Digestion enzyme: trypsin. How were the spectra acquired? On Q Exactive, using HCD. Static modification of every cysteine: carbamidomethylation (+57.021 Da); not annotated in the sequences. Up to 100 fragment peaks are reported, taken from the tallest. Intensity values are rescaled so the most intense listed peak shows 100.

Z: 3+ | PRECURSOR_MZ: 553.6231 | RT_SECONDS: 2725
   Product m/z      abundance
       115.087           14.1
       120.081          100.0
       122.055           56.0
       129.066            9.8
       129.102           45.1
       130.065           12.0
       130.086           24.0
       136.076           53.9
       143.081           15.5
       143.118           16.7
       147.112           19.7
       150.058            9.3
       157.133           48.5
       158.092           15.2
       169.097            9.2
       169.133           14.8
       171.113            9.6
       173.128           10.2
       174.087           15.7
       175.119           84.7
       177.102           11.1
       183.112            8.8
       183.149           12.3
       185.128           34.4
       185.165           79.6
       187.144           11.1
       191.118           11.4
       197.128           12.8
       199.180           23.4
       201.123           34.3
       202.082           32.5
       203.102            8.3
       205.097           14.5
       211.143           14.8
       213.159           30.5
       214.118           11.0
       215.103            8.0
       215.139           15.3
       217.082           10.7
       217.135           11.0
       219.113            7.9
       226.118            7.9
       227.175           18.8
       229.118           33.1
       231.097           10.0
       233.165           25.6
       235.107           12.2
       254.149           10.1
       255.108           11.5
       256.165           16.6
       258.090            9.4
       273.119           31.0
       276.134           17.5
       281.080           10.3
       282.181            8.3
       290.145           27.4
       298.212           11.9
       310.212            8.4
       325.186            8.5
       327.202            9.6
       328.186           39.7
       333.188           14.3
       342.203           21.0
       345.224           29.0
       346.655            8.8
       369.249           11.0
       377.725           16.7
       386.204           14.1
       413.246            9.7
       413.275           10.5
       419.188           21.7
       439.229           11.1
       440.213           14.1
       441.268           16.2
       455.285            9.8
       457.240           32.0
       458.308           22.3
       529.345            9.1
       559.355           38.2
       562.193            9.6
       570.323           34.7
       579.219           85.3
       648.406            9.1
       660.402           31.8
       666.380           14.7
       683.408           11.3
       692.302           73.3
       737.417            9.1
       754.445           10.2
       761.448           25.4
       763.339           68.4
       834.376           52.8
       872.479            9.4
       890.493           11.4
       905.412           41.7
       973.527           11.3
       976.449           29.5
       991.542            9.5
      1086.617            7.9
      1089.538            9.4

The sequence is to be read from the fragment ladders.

A precursor at m/z 553.6231 with charge 3+ means a neutral mass of 1657.847 Da.

y series, read from the C-terminus, beginning at water plus a proton (19.018):
y1 175.119: +156.101 = R
y2 290.145: +115.026 = D
y3 419.188: +129.043 = E
y4 579.219: +160.031 = C(+57.02)
y5 692.302: +113.083 = L/I
y6 763.339: +71.037 = A
y7 834.376: +71.037 = A
y8 905.412: +71.036 = A
y9 976.449: +71.037 = A
y10 1089.538: +113.089 = L/I
End of the y ladder to MH+: 569.32 = an unresolved gap

Stepping through the b ions from the N-terminus, beginning from a proton (1.007):
b2 202.082: +201.075 = maybe N + S; order not shown
b3 273.119: +71.037 = A
b4 386.204: +113.085 = L/I
b5 457.240: +71.036 = A
b6 570.323: +113.083 = L/I
b7 683.408: +113.085 = L/I
b8 754.445: +71.037 = A

These singly charged ions give only part of the sequence: [201.075 Da]ALALLAAAALCEDR. L is written for L/I.

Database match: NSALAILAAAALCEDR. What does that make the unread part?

NS accounts for the 201.075 gap (calc. 201.075).
Its calculated mass is 1657.846 Da, and the precursor gives 1657.847.

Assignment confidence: high, 99%
Peaks accounted for:
m/z 175.119: y1
m/z 290.145: y2
m/z 419.188: y3
m/z 579.219: y4
m/z 692.302: y5
m/z 346.655: y5(2+)
m/z 763.339: y6
m/z 834.376: y7
m/z 905.412: y8
m/z 976.449: y9
m/z 1089.538: y10
m/z 202.082: b2
m/z 273.119: b3
m/z 386.204: b4
m/z 457.240: b5
m/z 570.323: b6
m/z 683.408: b7
m/z 754.445: b8
m/z 158.092: y1-17
m/z 562.193: y4-17
m/z 255.108: b3-18
m/z 439.229: b5-18
m/z 440.213: b5-17
m/z 666.380: b7-17
m/z 737.417: b8-17
m/z 174.087: a2
m/z 214.118: AAA internal
m/z 256.165: ALA internal
m/z 298.212: LAI internal
m/z 327.202: LAAA internal
m/z 369.249: ALAI internal